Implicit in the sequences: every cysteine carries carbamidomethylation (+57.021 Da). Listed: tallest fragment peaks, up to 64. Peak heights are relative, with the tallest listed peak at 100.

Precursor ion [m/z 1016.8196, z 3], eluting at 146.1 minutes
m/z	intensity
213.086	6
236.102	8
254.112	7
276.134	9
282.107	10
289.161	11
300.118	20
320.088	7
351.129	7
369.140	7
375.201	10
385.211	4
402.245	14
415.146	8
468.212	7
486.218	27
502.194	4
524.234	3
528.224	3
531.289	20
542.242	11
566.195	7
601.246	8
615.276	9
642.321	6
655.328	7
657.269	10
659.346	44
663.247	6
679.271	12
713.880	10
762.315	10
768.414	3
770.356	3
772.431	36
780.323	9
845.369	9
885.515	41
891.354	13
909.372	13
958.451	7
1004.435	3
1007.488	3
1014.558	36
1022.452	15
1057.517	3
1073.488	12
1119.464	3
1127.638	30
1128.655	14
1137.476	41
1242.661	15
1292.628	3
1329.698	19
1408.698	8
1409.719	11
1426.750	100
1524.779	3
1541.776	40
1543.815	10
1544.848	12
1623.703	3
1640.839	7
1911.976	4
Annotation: 289.161 is y2 +NR; 402.245 is y3 +L; 531.289 is y4 +E; 659.346 is y5 +Q; 772.431 is y6 +L; 885.515 is y7 +L; 1014.558 is y8 +E; 1127.638 is y9 +L; 1242.661 is y10 +D; 1329.698 is y11 +S; 1426.750 is y12 +P; 713.880 is y12++; 1541.776 is y13 +D; 1640.839 is y14 +V; 1911.976 is y17 +PSS; 566.195 is b5; 679.271 is b6 +L; 780.323 is b7 +T; 909.372 is b8 +E; 1022.452 is b9 +L; 1137.476 is b10 +D; 642.321 is y5-NH3; 1409.719 is y12-NH3; 502.194 is b5-CH4SO; 615.276 is b6-CH4SO; 762.315 is b7-H2O; 845.369 is b8-CH4SO; 891.354 is b8-H2O; 958.451 is b9-CH4SO; 1004.435 is b9-H2O; 1119.464 is b10-H2O; 276.134 is a3; 213.086 is internal DP; 282.107 is internal DPS-H2O; 300.118 is internal DPS; 320.088 is internal M[+15.9949]GD; 415.146 is internal DPSD; 486.218 is internal PSSVD; 542.242 is internal PSDLE; 655.328 is internal PSDLEL
Leading candidate: VM[+15.9949]GDM[+15.9949]LTELDPSSVDPSDLELLQELNR, 0.99
Elemental formula: C127H210N32O50S2; Theoretical neutral mass: 3047.4315 Da; Intensity explained: 82%; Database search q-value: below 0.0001; Species: Mytilus edulis; Measured neutral mass: 3047.437 Da

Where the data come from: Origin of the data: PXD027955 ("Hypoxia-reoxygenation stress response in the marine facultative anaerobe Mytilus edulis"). Organism: Mytilus edulis. Digestive gland mitochondria; Pro-Q Diamond phosphoprotein enrichment; short SDS-PAGE, in-gel reduction, alkylation, trypsin digestion, StageTip cleanup; nano-LC reversed phase ESI-MS/MS on Q Exactive Plus, label-free. Conditions of this sample: material: digestive gland mitochondria; extract: phosphoprotein enrichment; treatment: normoxic control. Peptides were generated by digestion with trypsin.